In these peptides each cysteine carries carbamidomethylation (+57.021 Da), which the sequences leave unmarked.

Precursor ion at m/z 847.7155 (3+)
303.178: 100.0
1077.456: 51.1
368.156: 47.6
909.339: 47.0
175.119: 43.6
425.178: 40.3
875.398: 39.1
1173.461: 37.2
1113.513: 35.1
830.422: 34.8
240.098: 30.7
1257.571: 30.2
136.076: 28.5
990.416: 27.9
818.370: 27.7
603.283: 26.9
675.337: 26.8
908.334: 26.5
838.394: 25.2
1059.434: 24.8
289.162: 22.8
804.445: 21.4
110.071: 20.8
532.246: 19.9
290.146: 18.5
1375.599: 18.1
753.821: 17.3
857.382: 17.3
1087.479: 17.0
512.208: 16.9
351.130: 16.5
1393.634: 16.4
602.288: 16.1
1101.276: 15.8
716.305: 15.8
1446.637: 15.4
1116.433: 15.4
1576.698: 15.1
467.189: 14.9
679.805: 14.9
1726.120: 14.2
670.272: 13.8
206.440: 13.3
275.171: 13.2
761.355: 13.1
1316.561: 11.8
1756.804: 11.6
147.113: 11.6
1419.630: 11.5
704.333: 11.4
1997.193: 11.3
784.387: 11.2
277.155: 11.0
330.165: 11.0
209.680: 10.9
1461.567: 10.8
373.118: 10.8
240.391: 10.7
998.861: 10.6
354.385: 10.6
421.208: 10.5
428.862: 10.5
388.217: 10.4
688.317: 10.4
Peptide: [Gln->pyro-Glu]-QQQGSSTVLHENTASDGGGTANDQR (confidence 0.99)
Modified residues: cyclisation to pyroglutamate on the N-terminus; Formula: C99H157N35O44; Calculated monoisotopic mass: 2540.1124 Da; Error: +4.8 ppm; Matched intensity: 45%; Source protein: Inactive serine/threonine-protein kinase TEX14 (TEX14, Q8IWB6); Protein positions: 1346-1370; Protein's organism: Homo sapiens; Order not shown by the fragments: Q1-Q2, S6-T13, N22-D23
Fragment matches: y1 (175.119), y2 (303.178), y4 (532.246), y5 (603.283), y6 (704.333), y7 (761.355), y8 (818.370), y9 (875.398), y10 (990.416), y11 (1077.456), y22^2 (1087.479), b2 (240.098), b3 (368.156), b4 (425.178), b5 (512.208), b13 (1393.634), y9-18 (857.382), y11-18 (1059.434), b3-17 (351.130), b13-18^2 (688.317), imm(H) (110.071)

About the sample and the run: Biological source: Homo sapiens. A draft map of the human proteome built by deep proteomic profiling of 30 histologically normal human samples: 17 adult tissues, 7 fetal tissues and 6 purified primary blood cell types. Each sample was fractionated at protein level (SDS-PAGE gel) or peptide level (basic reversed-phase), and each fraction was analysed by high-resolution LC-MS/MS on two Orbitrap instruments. Recorded for this sample: clinical group: histologically normal; time: adult; material: testis; extract: basic reversed-phase peptide fractionation; method: basic reversed-phase fractionation, LTQ Orbitrap Elite; fraction: 14. Digestion was done with trypsin. Peptide fragmentation: HCD.